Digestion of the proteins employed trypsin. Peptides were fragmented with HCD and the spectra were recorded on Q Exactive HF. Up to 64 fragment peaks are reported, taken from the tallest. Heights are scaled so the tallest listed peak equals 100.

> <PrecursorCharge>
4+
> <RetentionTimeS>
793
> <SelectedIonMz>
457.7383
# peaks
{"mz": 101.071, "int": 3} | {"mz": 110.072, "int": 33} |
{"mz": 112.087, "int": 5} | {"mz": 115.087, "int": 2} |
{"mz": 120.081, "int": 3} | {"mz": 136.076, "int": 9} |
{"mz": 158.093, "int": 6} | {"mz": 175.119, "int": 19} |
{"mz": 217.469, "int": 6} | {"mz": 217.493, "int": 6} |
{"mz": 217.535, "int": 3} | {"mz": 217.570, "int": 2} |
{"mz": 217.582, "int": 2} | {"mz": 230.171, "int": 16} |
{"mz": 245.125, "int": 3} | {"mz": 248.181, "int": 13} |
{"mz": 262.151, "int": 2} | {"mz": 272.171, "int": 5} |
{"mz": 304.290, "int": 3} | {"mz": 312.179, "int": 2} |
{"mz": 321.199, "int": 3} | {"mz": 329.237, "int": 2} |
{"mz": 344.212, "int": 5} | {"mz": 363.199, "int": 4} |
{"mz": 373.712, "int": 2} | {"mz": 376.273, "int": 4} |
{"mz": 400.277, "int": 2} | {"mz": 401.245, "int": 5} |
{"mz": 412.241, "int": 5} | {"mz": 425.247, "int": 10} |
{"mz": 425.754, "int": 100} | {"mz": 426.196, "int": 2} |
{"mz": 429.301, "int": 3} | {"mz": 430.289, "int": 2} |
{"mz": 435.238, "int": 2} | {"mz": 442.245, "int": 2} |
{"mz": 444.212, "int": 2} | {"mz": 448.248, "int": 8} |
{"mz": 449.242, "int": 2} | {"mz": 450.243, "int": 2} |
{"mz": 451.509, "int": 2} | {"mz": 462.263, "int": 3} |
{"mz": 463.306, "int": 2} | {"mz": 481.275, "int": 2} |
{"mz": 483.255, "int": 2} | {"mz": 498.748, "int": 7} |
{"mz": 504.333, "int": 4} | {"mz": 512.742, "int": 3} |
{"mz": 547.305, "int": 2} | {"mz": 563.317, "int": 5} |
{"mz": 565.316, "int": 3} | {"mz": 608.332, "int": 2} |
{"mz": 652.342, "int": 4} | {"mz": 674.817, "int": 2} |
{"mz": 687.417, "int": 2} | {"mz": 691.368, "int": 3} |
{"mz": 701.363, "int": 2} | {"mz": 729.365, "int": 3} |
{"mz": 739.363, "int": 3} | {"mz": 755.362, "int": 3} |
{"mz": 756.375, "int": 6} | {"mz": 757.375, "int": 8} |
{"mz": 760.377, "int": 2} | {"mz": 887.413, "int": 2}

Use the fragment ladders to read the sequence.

Precursor m/z 457.7383 at 4+ works out to 1826.924 Da neutral mass.

y series, reading in from the C-terminus, initial value water plus a proton (19.018):
y1 175.119: +156.101 = R
y2 262.151: +87.032 = S
y3 363.199: +101.048 = T
y4 462.263: +99.064 = V
y5 563.317: +101.054 = T
y6 691.368: +128.051 = Q
From the last y ion up to MH+: 1136.56 = an unread stretch

Start at 1.007 (a proton) and follow the b series from the N-terminus:
b1 344.212: +343.205 = N with the terminal +229.16
b2 481.275: +137.063 = H
b ion 887.413: +406.138 = an unread stretch

The complement of y 691.368 lies 250.16 from b 887.413: a gap that fits H + L/I (order open)

Sequence with mass gaps: [TMT6plex]-NH[406.138 Da][250.16 Da]QTVTSR.

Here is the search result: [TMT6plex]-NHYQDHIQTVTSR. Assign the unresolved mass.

406.138: YQD, 406.149 by calculation
250.16: HI, 250.143 by calculation
Total: 1826.923 Da calculated, 1826.924 Da from the precursor.

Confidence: very high, 99%
Peak assignments:
101.071 imm(Q)
110.072 imm(H)
112.087 imm(R-NH3)
136.076 imm(Y)
158.093 y1-NH3
175.119 y1
230.171 whole tag
245.125 y2-NH3
262.151 y2
344.212 b1
363.199 y3
444.212 b5^2
462.263 y4
481.275 b2
512.742 b6^2
563.317 y5
691.368 y6
755.362 b4-NH3
887.413 b5